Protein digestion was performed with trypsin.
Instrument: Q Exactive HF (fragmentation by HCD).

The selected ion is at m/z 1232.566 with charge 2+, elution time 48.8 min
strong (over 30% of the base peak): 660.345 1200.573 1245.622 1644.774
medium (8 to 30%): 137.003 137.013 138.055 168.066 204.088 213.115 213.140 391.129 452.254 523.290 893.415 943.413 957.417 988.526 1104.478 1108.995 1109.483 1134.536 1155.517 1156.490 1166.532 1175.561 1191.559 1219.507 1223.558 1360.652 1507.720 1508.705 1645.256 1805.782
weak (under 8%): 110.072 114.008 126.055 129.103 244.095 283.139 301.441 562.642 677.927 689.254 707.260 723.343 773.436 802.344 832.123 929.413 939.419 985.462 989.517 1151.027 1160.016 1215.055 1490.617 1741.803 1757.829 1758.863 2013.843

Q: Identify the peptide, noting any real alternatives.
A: DQM(ox)SQTLHFDGAESQIHAGFTK
Probability: 0.99
Could also be: -

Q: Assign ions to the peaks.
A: 110.07 imm. H; 129.10 y1-H2O; 244.10 b2; 391.13 b3; 452.25 y4; 523.29 y5; 660.35 y6; 689.25 b6-H2O; 707.26 b6; 773.44 y7; 802.34 b7-H2O; 893.42 b8-CH4SO; 929.41 a8; 957.42 b8; 985.46 y18-NH3(2+); 988.53 y9; 1104.48 b9; 1109.00 b20(2+); 1166.53 y21-NH3(2+); 1200.57 p-CH4SO(2+); 1219.51 b10; 1223.56 p-H2O(2+); 1245.62 y12; 1360.65 y13; 1507.72 y14; 1644.77 y15; 1757.83 y16

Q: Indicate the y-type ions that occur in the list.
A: y4, y5, y6, y7, y9, y12, y13, y14, y15 and y16.

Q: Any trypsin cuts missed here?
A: The peptide contains none.